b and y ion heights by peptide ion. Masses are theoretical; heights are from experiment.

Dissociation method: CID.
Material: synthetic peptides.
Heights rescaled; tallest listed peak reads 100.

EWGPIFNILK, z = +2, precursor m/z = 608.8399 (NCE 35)
> 634.392,100 y5
> 487.324,45 y4
> 901.551,43 y8
> 451.279,37 y8 2+
> 422.768,24 y7 2+
> 844.399,16 b7
> 844.529,16 y7
> 260.197,13 y2
> 544.319,11 y9 2+
> 373.151,9 b3
> 373.281,9 y3
> 316.129,7 b2
> 957.483,5 b8
> 747.476,4 y6
> 374.242,3 y6 2+
> 1070.567,3 b9
> 730.356,3 b6
> 583.287,2 b5
> 470.203,2 b4

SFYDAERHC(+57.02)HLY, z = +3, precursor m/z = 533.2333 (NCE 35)
> 682.296,100 y10 2+
> 443.211,31 y6 2+
> 600.764,14 y9 2+
> 708.809,13 b11 2+
> 235.108,11 b2
> 182.081,11 y1
> 652.267,9 b10 2+
> 885.415,6 y6
> 592.255,6 y4
> 543.251,5 y8 2+
> 755.830,5 y11 2+
> 398.171,2 b3
> 295.165,2 y2
> 713.278,2 b6
> 507.732,2 y7 2+
> 432.224,1 y3
> 435.193,1 b7 2+
> 513.198,1 b4
> 729.314,1 y5
> 503.723,1 b8 2+
> 296.631,1 y4 2+
> 584.235,1 b5
> 365.160,1 y5 2+
> 869.379,1 b7

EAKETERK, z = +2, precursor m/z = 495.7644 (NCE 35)
> 431.243,100 y7 2+
> 422.712,74 b7 2+
> 790.442,65 y6
> 844.416,33 b7
> 662.347,33 y5
> 303.214,28 y2
> 395.725,28 y6 2+
> 533.304,26 y4
> 861.479,24 y7
> 201.087,23 b2
> 458.225,22 b4
> 432.257,18 y3
> 688.315,15 b6
> 559.272,12 b5
> 329.182,6 b3
> 147.113,5 y1
> 280.140,2 b5 2+
> 344.661,2 b6 2+
> 267.156,1 y4 2+

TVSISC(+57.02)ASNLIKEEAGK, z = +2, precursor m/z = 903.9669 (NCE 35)
> 803.909,100 y15 2+
> 1406.694,41 y13
> 661.352,34 y6
> 1088.595,30 y10
> 703.851,25 y13 2+
> 1319.662,21 y12
> 1159.632,20 y11
> 760.393,19 y14 2+
> 774.436,19 y7
> 533.257,15 y5
> 1532.762,13 b14
> 1001.563,13 y9
> 1403.720,11 b13
> 887.520,10 y8
> 1033.498,8 b10
> 404.214,8 y4
> 1603.800,7 b15
> 1606.811,6 y15
> 1146.582,5 b11
> 275.171,5 y3
> 660.335,4 y12 2+
> 853.443,4 y16 2+
> 1519.778,3 y14
> 288.155,3 b3
> 1660.821,3 b16
> 501.285,2 y9 2+
> 488.271,2 b5
> 702.364,2 b13 2+
> 580.320,1 y11 2+
> 920.414,1 b9
> 719.339,1 b7
> 401.239,1 b4
> 806.371,1 b8
> 637.842,1 b12 2+
> 802.403,1 b15 2+
> 648.302,1 b6
> 1274.677,1 b12
> 766.885,1 b14 2+
> 444.263,1 y8 2+
> 1705.879,1 y16

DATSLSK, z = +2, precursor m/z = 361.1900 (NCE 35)
> 535.309,100 y5
> 187.071,38 b2
> 434.261,20 y4
> 288.119,10 b3
> 147.113,9 y1
> 347.229,7 y3
> 575.267,6 b6
> 234.145,6 y2
> 303.676,3 y6 2+
> 488.235,2 b5
> 268.158,2 y5 2+
> 375.151,1 b4
> 606.346,1 y6

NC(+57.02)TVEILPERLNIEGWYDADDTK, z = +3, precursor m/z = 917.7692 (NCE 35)
> 961.450,100 y16 2+
> 1139.055,62 y19 2+
> 1017.992,59 y17 2+
> 1239.113,50 y21 2+
> 1074.534,29 y18 2+
> 1188.589,29 y20 2+
> 827.342,24 y7
> 1199.485,23 y10
> 830.408,18 b7
> 1070.443,12 y9
> 717.324,10 b6
> 869.943,10 b15 2+
> 841.433,9 b14 2+
> 776.911,8 b13 2+
> 604.240,7 b5
> 720.369,7 b12 2+
> 549.251,5 y5
> 664.278,5 y6
> 1013.421,4 y8
> 1044.515,4 b17 2+
> 1252.574,4 b21 2+
> 848.402,4 y14 2+
> 1312.569,4 y11
> 475.197,4 b4
> 1102.028,3 b18 2+
> 1325.688,2 b11
> 275.081,2 b2
> 275.129,2 y5 2+
> 376.129,2 b3
> 770.352,2 y13 2+
> 363.187,2 y3
> 1426.612,2 y12
> 1056.503,2 b9
> 663.348,2 b11 2+
> 1212.604,2 b10
> 478.214,2 y4
> 600.246,2 y10 2+
> 1137.547,2 b19 2+
> 1195.060,1 b20 2+
> 1303.097,1 b22 2+
> 927.460,1 b8
> 535.725,1 y9 2+
> 1552.815,1 b13
> 1439.731,1 b12
> 414.175,1 y7 2+
> 1539.696,1 y13
> 507.214,1 y8 2+
> 1921.893,1 y16
> 1695.797,1 y14
> 1681.858,1 b14

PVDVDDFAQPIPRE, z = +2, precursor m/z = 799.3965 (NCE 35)
> 611.351,100 y5
> 401.214,45 y3
> 987.442,41 b9
> 1197.579,35 b11
> 739.410,19 y6
> 1187.569,19 y10
> 810.447,18 y7
> 957.515,16 y8
> 1401.664,16 y12
> 1072.542,14 y9
> 526.251,14 b5
> 641.278,12 b6
> 859.383,11 b8
> 725.870,8 b13 2+
> 312.155,8 b3
> 1286.638,6 y11
> 411.224,5 b4
> 788.346,4 b7
> 514.298,3 y4
> 1084.495,2 b10
> 1294.631,1 b12
> 304.162,1 y2
> 750.870,1 y13 2+
> 1500.733,1 y13
> 594.288,1 y10 2+
> 701.336,1 y12 2+
> 479.261,1 y8 2+
> 1450.733,1 b13

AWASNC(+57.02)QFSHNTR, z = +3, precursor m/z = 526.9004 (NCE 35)
> 661.289,100 y11 2+
> 258.124,15 b2
> 625.770,12 y10 2+
> 652.267,6 b11 2+
> 582.254,3 y9 2+
> 329.161,2 b3
> 754.328,2 y12 2+
> 416.193,1 b4
> 381.188,1 y6 2+
> 614.300,1 y5
> 445.217,1 y7 2+
> 761.369,1 y6
> 390.210,1 y3
> 307.654,1 y5 2+
> 175.119,1 y1
> 276.167,1 y2
> 889.427,1 y7
> 595.246,1 b10 2+
> 818.325,1 b7
> 195.608,1 y3 2+
> 264.138,1 y4 2+
> 690.266,1 b6
> 1052.425,1 b9
> 530.236,1 b5
> 1049.458,1 y8
> 965.393,1 b8

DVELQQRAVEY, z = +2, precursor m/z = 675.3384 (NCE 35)
> 1039.553,100 b9
> 584.801,92 b10 2+
> 585.288,39 b5
> 520.280,27 b9 2+
> 311.124,18 y2
> 940.485,18 b8
> 1168.596,10 b10
> 470.746,9 b8 2+
> 869.448,9 b7
> 765.389,7 y6
> 893.448,7 y7
> 617.825,7 y10 2+
> 713.346,7 b6
> 637.330,6 y5
> 568.291,6 y9 2+
> 457.229,6 b4
> 410.192,5 y3
> 344.145,4 b3
> 1006.532,4 y8
> 481.229,3 y4
> 1135.574,2 y9
> 215.103,1 b2
> 435.227,1 b7 2+
> 503.769,1 y8 2+
> 447.227,1 y7 2+
> 319.169,1 y5 2+
> 1234.643,1 y10

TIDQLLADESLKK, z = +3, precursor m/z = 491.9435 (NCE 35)
> 630.346,100 y11 2+
> 215.139,5 b2
> 686.888,4 y12 2+
> 572.832,2 y10 2+
> 458.225,1 b4
> 508.803,1 y9 2+
> 452.261,1 y8 2+
> 790.430,1 y7
> 604.366,1 y5
> 395.719,1 y7 2+
> 330.166,1 b3
> 571.309,1 b5
> 903.515,1 y8
> 719.393,1 y6
> 475.324,1 y4
> 302.687,1 y5 2+
> 1016.599,1 y9
> 684.393,1 b6
> 275.208,1 y2
> 360.200,1 y6 2+
> 147.113,1 y1
> 870.457,1 b8
> 388.292,1 y3
> 238.166,1 y4 2+
> 755.430,1 b7
> 1144.657,1 y10

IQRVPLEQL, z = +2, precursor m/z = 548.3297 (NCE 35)
> 482.782,100 b8 2+
> 497.319,72 b4
> 599.340,57 y5
> 836.499,45 b7
> 707.456,23 b6
> 242.150,20 b2
> 398.251,14 b3
> 854.509,14 y7
> 260.160,12 y2
> 418.753,12 b7 2+
> 698.408,10 y6
> 491.788,8 y8 2+
> 427.758,7 y7 2+
> 389.203,5 y3
> 964.557,4 b8
> 354.232,3 b6 2+
> 594.372,3 b5
> 502.287,2 y4
> 982.568,2 y8
> 249.163,1 b4 2+
> 297.690,1 b5 2+